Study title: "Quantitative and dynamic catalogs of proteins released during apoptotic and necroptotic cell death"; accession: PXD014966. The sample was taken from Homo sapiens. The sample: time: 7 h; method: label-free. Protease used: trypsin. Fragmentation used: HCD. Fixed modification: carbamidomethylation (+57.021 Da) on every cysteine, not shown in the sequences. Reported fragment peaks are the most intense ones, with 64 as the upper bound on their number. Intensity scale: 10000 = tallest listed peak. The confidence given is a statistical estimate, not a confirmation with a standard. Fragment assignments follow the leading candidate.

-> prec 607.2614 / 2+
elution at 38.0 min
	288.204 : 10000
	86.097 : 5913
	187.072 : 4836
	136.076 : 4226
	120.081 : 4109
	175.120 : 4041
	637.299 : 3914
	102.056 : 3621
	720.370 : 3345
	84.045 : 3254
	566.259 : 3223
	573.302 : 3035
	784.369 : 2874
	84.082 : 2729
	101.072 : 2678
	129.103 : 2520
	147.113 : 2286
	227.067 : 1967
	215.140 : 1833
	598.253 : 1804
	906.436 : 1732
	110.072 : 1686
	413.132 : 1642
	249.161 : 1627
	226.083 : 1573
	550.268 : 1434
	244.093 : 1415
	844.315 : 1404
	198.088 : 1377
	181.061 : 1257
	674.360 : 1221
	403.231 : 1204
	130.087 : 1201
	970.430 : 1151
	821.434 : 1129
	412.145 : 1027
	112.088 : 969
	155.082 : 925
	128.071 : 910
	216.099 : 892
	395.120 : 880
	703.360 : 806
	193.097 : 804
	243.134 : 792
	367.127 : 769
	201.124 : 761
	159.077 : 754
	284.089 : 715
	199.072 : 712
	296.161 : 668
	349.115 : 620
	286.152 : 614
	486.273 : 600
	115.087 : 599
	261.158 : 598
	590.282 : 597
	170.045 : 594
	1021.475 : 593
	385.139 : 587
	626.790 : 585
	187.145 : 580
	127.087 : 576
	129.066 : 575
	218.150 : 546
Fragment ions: 84.05 is imm E-H2O, 86.10 is imm L/I, 101.07 is a1, 102.06 is imm E, 112.09 is imm R-NH3, 120.08 is imm F, 159.08 is GE-CO internal, 175.12 is y1, 187.07 is GE internal, 216.10 is a2, 226.08 is b2-H2O, 227.07 is b2-NH3, 244.09 is b2, 284.09 is b3-NH3, 288.20 is y2, 403.23 is y3, 412.15 is b4-H2O, 413.13 is b4-NH3, 550.27 is y4, 573.30 is y5-CH4SO, 598.25 is precursor-H2O++, 637.30 is y5, 720.37 is y6-CH4SO, 784.37 is y6, 906.44 is y8-CH4SO, 970.43 is y8
Possible identities:
#1 QDGEFSM(ox)DLR | high, 99%
Modifications: oxidation on M7 | Formula: C49H76N14O20S | Intensity explained: 61% | Bond coverage: 7 of 9 | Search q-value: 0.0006 | Organism: Homo sapiens | Measured neutral mass: 1212.508 Da | Peptide ends: one end was not made by the enzyme